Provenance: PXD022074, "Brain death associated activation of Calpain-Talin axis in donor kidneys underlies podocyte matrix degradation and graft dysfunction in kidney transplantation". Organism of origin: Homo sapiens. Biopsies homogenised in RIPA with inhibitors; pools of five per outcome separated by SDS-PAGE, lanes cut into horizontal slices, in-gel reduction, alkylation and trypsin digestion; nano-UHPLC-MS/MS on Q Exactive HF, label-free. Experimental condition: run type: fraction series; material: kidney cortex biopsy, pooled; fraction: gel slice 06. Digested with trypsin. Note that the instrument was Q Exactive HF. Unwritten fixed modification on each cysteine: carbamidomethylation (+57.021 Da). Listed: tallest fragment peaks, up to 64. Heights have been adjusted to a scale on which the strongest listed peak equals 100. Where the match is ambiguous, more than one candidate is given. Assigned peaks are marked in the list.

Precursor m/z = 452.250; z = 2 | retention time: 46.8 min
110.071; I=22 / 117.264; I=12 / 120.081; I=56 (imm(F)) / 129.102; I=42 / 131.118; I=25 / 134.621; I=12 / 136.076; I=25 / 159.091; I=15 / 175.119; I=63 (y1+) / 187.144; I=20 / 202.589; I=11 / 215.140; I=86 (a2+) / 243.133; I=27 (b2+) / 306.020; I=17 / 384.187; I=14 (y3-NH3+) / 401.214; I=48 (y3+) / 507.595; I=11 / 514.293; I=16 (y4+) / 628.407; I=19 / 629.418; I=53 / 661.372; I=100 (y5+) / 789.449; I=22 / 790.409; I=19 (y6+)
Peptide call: LEFLPER
Chance of being right: 0.99
Other candidates: none in contention
Modifications: none | Calculated mass: 902.4862 Da | Share of listed intensity explained: 58% | Species: Homo sapiens | Neutral mass: 902.485 Da | Residues the ladder does not order: P5-E6